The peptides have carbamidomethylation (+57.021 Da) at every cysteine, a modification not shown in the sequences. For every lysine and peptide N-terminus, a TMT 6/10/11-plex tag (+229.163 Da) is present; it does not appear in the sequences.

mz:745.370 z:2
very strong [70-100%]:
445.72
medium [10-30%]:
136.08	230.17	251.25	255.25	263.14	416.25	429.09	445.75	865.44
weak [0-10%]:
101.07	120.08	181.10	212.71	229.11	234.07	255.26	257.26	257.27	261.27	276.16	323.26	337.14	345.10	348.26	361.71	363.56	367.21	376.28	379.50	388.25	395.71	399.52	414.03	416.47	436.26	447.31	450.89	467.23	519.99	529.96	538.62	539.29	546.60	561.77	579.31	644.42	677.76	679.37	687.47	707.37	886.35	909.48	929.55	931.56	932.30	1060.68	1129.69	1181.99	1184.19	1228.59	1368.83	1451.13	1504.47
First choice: WYQTGAYQPF
Match probability: 98%
Formula: C70[13C]4H97N14[15N]O18
Intensity explained: 24%
Bond coverage: 5 of 9
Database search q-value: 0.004
Observed mass: 1488.725 Da
Termini: one end was not made by the enzyme
Stretches of unproven order: T4-G5, A6-Q8, P9-F10
Annotated peaks: 101.07 = immonium Q | 120.08 = immonium F | 136.08 = immonium Y | 230.17 = intact tag | 263.14 = y_2+ | 388.25 = a_1+ | 416.25 = b_1+ | 579.31 = b_2+ | 679.37 = a_3+ | 707.37 = b_3+ | 865.44 = b_5+

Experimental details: The sample originates from Cyprinodon variegatus. Conditions of this sample: run type: fraction series; material: liver; sex: male; TMT mix: 5 ethinyl estradiol 100 ng/L pools and 5 solvent control (DMSO) pools; time: 7 days exposure. Enzyme: trypsin. The instrument used was LTQ Orbitrap Elite.